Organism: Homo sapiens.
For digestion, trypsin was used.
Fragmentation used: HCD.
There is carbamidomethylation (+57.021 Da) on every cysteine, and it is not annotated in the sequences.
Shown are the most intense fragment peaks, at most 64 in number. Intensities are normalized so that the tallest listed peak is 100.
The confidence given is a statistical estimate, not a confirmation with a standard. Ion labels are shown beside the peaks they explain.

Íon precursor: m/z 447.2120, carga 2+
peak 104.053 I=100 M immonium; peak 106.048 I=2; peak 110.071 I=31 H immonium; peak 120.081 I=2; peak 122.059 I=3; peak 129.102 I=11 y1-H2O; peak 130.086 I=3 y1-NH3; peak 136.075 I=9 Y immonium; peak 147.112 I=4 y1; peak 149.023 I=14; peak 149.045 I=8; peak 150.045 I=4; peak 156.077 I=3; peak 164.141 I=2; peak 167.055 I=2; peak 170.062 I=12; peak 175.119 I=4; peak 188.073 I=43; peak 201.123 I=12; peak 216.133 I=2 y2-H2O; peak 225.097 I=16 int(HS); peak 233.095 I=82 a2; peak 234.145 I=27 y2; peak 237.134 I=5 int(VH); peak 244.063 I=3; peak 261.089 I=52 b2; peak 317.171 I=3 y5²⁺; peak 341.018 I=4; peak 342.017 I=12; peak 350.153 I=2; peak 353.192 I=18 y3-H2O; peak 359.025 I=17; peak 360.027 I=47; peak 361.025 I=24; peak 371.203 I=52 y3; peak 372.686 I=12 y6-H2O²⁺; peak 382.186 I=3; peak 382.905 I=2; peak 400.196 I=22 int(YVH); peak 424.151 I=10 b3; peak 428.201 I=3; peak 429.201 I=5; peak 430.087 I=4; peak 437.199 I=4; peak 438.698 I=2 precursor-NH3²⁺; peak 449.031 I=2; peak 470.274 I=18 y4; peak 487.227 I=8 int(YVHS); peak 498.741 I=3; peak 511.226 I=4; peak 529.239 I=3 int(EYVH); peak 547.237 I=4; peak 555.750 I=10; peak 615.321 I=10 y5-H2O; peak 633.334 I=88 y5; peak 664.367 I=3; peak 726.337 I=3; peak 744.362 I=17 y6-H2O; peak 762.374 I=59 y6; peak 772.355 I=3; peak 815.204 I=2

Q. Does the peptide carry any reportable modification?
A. No, there is none to report.

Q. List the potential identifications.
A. MEYVHSK
Confidence in the match: 99%

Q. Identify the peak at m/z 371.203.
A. The annotation at m/z 371.203 is y3, which stands for the last 3 residues (HSK), charge 1+.

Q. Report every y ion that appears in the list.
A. y1, y2, y3, y4, y5 and y6.

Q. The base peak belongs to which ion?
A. m/z 104.053 represents M immonium, namely the immonium ion of methionine.